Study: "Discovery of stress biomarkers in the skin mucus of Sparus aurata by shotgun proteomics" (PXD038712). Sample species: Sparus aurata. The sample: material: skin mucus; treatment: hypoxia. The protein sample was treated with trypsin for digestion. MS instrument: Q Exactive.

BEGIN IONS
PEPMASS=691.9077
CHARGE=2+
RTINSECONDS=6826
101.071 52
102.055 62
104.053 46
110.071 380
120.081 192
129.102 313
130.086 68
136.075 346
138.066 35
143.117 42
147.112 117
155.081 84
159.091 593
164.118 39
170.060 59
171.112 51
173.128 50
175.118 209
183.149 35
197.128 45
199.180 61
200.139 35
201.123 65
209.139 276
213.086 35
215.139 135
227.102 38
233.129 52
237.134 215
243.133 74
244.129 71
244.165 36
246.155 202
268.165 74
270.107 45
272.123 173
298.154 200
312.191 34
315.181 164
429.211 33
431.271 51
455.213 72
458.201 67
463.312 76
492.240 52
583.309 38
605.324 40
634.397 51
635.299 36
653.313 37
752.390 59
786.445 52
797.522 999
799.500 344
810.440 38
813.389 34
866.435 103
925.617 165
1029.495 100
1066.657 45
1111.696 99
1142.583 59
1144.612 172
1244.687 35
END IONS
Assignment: DGVWKPTLVLVR
Probability correct: 90%
Could also be: n/a
Modified residues: none | Elemental formula: C65H107N17O16 | Calculated mass: 1381.8082 Da | Share of listed intensity explained: 33% | Cleavages seen: 5 of 11 | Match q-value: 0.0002 | From protein: Actin-related protein 2/3 complex subunit (zgc:86896, A0A671UDP1) | Protein positions: 83-94 | Protein's organism: Sparus aurata | Observed mass: 1381.801 Da | Order not fixed by the main ion series: G2-V3, P6-V11
Explained peaks:
159.091 Imm-W
175.118 y1
244.129 a3
272.123 b3
312.191 internal PTL
458.201 b4
463.312 y8²⁺
634.397 y11²⁺
797.522 y7
925.617 y8
1111.696 y9
Probably mixed in: EILYNFISTER (2+), giving b2 243.133, y4 492.240, y5 605.324, y6 752.390, y7 866.435, y8 1029.495, y9 1142.583